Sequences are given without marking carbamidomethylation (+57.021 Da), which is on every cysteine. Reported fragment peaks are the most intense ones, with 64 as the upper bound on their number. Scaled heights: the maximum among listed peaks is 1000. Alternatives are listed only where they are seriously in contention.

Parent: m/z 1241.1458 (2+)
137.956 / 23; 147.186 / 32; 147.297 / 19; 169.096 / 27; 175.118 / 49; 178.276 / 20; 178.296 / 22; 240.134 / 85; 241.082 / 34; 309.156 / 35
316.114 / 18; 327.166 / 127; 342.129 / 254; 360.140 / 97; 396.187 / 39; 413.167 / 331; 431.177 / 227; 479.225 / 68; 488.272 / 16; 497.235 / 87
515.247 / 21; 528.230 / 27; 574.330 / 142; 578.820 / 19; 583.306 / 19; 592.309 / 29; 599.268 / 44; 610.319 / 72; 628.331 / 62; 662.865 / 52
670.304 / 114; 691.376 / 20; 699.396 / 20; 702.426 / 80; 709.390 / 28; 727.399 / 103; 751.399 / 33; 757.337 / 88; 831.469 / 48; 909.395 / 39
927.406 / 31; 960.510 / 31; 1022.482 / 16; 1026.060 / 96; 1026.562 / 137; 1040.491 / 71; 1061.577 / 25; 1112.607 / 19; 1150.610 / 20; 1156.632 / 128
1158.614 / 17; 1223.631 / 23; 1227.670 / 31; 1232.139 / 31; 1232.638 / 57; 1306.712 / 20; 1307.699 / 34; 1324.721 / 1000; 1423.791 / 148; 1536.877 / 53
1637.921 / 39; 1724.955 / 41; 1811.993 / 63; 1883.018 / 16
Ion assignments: 169.096 = int(AP), 175.118 = y1, 240.134 = int(APA), 241.082 = b2-H2O, 327.166 = int(PAAS), 342.129 = b3-H2O, 360.140 = b3, 413.167 = b4-H2O, 431.177 = b4, 515.247 = int(PAASST), 528.230 = b5, 574.330 = y5, 583.306 = int(PVEEK), 599.268 = b6, 662.865 = y12^2, 670.304 = b7, 702.426 = y6, 757.337 = b8, 831.469 = y7, 927.406 = b10-H2O, 960.510 = y8, 1026.060 = y20^2, 1026.562 = y20^2 isotope, 1040.491 = b11-H2O, 1061.577 = y21^2, 1156.632 = y10, 1227.670 = y11, 1232.139 = precursor-H2O^2, 1232.638 = precursor-NH3^2, 1306.712 = y12-H2O, 1307.699 = y12-NH3, 1324.721 = y12, 1423.791 = y13, 1536.877 = y14, 1637.921 = y15, 1724.955 = y16, 1811.993 = y17, 1883.018 = y18
Putative peptide: [Acetyl]-SETAPAASSTLVPAPVEEKPSSKR
Confidence: firm
Mods: acetylation on the N-terminus
Precursor mass error: +0.5 ppm
Cleavages seen: 17 of 23
Protein: H1.6 linker histone, cluster member (H1f6, I7HFT9)
Protein positions: 2-25
Organism: Mus musculus
Precursor neutral mass: 2480.277 Da

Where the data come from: Origin (species): Mus musculus. Experimental condition: material: chromatoid body from testis; genotype: Smg6 germ-cell conditional knockout (Ngn3-Cre); extract: DDX4 immunoprecipitation (chromatoid body isolation). Proteolytic enzyme: trypsin. Instrument: LTQ Orbitrap Elite; fragmentation: HCD.